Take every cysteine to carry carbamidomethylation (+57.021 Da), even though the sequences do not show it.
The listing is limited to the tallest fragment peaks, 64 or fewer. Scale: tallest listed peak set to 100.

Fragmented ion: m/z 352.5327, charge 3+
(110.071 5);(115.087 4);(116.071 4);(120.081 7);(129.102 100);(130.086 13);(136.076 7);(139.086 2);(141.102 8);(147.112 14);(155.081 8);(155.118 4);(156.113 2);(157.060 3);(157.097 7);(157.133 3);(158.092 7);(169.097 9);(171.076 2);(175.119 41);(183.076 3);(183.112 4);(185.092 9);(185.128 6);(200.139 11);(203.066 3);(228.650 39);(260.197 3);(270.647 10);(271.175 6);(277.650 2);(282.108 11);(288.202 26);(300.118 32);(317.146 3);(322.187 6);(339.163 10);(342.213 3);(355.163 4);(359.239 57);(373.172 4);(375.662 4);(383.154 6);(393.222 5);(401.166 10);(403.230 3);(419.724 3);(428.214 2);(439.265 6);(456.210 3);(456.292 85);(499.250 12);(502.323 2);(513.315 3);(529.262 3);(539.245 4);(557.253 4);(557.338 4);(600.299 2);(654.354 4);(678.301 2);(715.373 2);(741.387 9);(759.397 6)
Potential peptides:
1. AKPSDTPALR (prob. 98%)
Elemental formula: C45H78N14O15 | Theoretical neutral mass: 1054.5771 Da | Cleavages seen: 7 of 9 | From protein: PsbP domain-containing protein 6, chloroplastic (PPD6, Q9LXX5) | Stretches of unproven order: A1-K2, S4-D5
Interpreted peaks:
- PA-CO internal, 141.102
- PS-CO internal, 157.097
- AL-CO internal, 157.133
- y1-NH3, 158.092
- PA internal, 169.097
- y1, 175.119
- b2-NH3, 183.112
- PS internal, 185.092
- AL internal, 185.128
- b2, 200.139
- SD internal, 203.066
- y4++, 228.650
- y2-NH3, 271.175
- PSD-H2O internal, 282.108
- y2, 288.202
- PSD internal, 300.118
- y3-NH3, 342.213
- y3, 359.239
- PSDT internal, 401.166
- y8-H2O++, 419.724
- KPSD internal, 428.214
- y4-NH3, 439.265
- y4, 456.292
- b5, 499.250
- y5, 557.338
- b6, 600.299
- y6-H2O, 654.354
- y7-H2O, 741.387
- y7, 759.397

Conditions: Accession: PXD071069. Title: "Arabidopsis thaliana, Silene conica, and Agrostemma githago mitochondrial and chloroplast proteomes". The sample: organism: Arabidopsis thaliana; strain: Col-0; material: purified chloroplasts from rosette leaves; time: about 9 weeks after sowing; medium: potting mix, short day (10 h light); extract: PreOmics iST lysis, S-trap tryptic digest. Digest: trypsin. MS2 spectra: HCD, acquired on Q Exactive HF.